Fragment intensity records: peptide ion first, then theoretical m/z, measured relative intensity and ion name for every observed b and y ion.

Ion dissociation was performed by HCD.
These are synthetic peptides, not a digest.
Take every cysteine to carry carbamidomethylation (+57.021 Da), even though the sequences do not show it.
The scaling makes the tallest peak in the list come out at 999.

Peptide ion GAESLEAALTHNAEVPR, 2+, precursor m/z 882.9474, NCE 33
(129.07) 146 "b2"
(175.12) 107 "y1"
(258.11) 173 "b3"
(272.17) 559 "y2"
(345.14) 226 "b4"
(371.24) 293 "y3"
(458.22) 107 "b5"
(462.24) 53 "y8++"
(500.28) 93 "y4"
(518.78) 40 "y9++"
(554.30) 107 "y10++"
(571.32) 173 "y5"
(587.27) 107 "b6"
(589.82) 173 "y11++"
(654.34) 173 "y12++"
(658.30) 133 "b7"
(685.36) 386 "y6"
(710.88) 120 "y13++"
(729.34) 186 "b8"
(754.40) 200 "y14++"
(818.92) 93 "y15++"
(822.42) 679 "y7"
(842.43) 53 "b9"
(854.44) 27 "y16++"
(923.47) 999 "y8"
(943.47) 40 "b10"
(1036.55) 759 "y9"
(1080.53) 40 "b11"
(1107.59) 746 "y10"
(1178.63) 693 "y11"
(1194.57) 53 "b12"
(1265.61) 53 "b13"
(1307.67) 586 "y12"
(1394.65) 80 "b14"
(1420.75) 107 "y13"
(1493.72) 93 "b15"
(1507.79) 53 "y14"

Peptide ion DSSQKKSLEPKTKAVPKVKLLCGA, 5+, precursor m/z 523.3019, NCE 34
(147.08) 999 "y2"
(203.07) 310 "b2"
(307.11) 380 "y3"
(380.72) 20 "y7++"
(381.19) 30 "b7++"
(418.16) 30 "b4"
(420.19) 30 "y4"
(437.74) 30 "b8++"
(462.28) 40 "y13+++"
(486.60) 70 "b13+++"
(493.30) 240 "y9++"
(502.26) 160 "b9++"
(510.28) 70 "b14+++"
(533.28) 30 "y5"
(537.33) 310 "y15+++"
(542.83) 40 "y10++"
(543.31) 360 "b15+++"
(550.78) 40 "b10++"
(575.66) 50 "b16+++"
(578.35) 70 "y11++"
(580.35) 100 "y16+++"
(614.83) 80 "b11++"
(618.35) 130 "b17+++"
(642.40) 40 "y12++"
(647.05) 40 "y18+++"
(651.38) 40 "b18+++"
(661.37) 150 "y6"
(674.35) 60 "b6"
(689.75) 30 "y19+++"
(692.92) 40 "y13++"
(729.40) 50 "b13++"
(731.77) 40 "b20+++"
(732.45) 90 "y20+++"
(760.44) 130 "y7"
(764.92) 60 "b14++"
(769.47) 30 "b21+++"
(814.45) 150 "b15++"
(888.53) 40 "y8"
(985.59) 70 "y9"
(1003.51) 80 "b9"

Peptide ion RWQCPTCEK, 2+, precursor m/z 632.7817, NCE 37
(147.11) 500 "y1"
(276.16) 230 "y2"
(316.14) 110 "b4++"
(343.19) 140 "b2"
(415.19) 110 "b6++"
(436.19) 450 "y3"
(471.25) 589 "b3"
(537.23) 100 "y4"
(631.28) 999 "b4"
(634.29) 220 "y5"
(728.33) 50 "b5"
(794.32) 140 "y6"
(829.38) 480 "b6"
(989.41) 230 "b7"
(1108.46) 30 "y8"
(1118.45) 230 "b8"

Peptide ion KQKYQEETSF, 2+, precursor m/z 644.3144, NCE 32
(166.09) 739 "y1"
(253.12) 999 "y2"
(257.16) 170 "b2"
(338.69) 10 "b5++"
(354.17) 160 "y3"
(385.26) 150 "b3"
(403.21) 80 "b6++"
(467.74) 160 "b7++"
(483.21) 40 "y4"
(518.26) 230 "b8++"
(548.32) 130 "b4"
(561.77) 220 "b9++"
(676.38) 190 "b5"
(740.31) 30 "y6"
(805.42) 210 "b6"
(903.37) 30 "y7"
(934.46) 410 "b7"
(1031.47) 170 "y8"
(1035.51) 300 "b8"
(1122.54) 120 "b9"
(1159.53) 80 "y9"

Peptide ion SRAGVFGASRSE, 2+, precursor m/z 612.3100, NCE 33
(148.06) 155 "y1"
(235.09) 422 "y2"
(244.14) 444 "b2"
(315.18) 111 "b3"
(372.20) 67 "b4"
(373.70) 44 "b8++"
(391.19) 67 "y3"
(471.27) 222 "b5"
(478.23) 89 "y4"
(495.27) 999 "b10++"
(538.78) 355 "b11++"
(549.26) 67 "y5"
(568.79) 89 "y11++"
(606.28) 444 "y6"
(618.34) 222 "b6"
(675.36) 133 "b7"
(746.39) 244 "b8"
(753.35) 511 "y7"
(833.43) 111 "b9"
(852.42) 89 "y8"
(909.44) 244 "y9"
(980.48) 488 "y10"

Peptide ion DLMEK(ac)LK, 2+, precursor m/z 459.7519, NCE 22
(147.11) 40 "y1"
(229.12) 390 "b2"
(260.20) 30 "y2"
(345.70) 160 "y5++"
(360.16) 40 "b3"
(402.24) 40 "y6++"
(430.30) 70 "y3"
(489.20) 10 "b4"
(559.34) 340 "y4"
(659.31) 20 "b5"
(690.39) 999 "y5"
(772.39) 10 "b6"